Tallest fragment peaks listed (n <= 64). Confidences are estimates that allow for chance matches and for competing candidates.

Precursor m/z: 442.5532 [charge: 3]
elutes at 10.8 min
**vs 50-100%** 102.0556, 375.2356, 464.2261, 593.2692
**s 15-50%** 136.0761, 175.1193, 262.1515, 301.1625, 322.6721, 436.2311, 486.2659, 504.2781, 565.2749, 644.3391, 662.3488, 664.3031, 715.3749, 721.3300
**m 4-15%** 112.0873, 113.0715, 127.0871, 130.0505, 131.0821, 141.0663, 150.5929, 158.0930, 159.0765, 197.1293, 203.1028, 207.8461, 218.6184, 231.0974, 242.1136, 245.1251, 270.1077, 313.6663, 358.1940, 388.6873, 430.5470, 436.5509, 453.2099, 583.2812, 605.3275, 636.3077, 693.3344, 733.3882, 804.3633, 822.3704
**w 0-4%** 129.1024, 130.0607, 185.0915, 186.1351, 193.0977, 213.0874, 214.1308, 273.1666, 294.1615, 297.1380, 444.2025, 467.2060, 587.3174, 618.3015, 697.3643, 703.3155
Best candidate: (cam)-RSYEAGTEISR
How sure: 0.90
Monoisotopic mass: 1324.6371 Da; Error: +0.5 ppm; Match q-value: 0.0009; Precursor neutral mass: 1324.638 Da
Peak labels: 102.06 imm. E, 112.09 imm. R-NH3, 131.08 int(GT-CO), 136.08 imm. Y, 141.07 int(GT-H2O), 158.09 y_1-NH3, 159.08 int(GT), 175.12 y_1, 186.14 a_1, 203.10 int(TE-CO), 213.09 int(TE-H2O), 214.13 b_1, 231.10 int(TE), 245.13 y_2-NH3, 262.15 y_2, 273.17 a_2, 294.16 y_5-H2O^2+, 297.14 b_4^2+, 301.16 b_2, 322.67 y_6-H2O^2+, 358.19 y_7-H2O^2+, 375.24 y_3, 436.23 a_3, 436.55 parent-H2O^3+, 464.23 b_3, 467.21 b_8-H2O^2+, 486.27 y_4-H2O, 504.28 y_4, 565.27 a_4, 587.32 y_5-H2O, 593.27 b_4, 605.33 y_5, 636.31 a_5, 644.34 y_6-H2O, 662.35 y_6, 664.30 b_5, 693.33 a_6, 703.32 b_6-H2O, 715.37 y_7-H2O, 721.33 b_6, 733.39 y_7, 804.36 b_7-H2O, 822.37 b_7

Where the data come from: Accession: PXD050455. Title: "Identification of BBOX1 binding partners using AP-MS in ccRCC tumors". Sampled organism(s): Homo sapiens. Experimental condition: material: cell-derived xenograft tumor; extract: HA-agarose immunoprecipitate, tryptic digest. The enzyme used for digestion was trypsin. These are HCD spectra acquired on Q Exactive HF.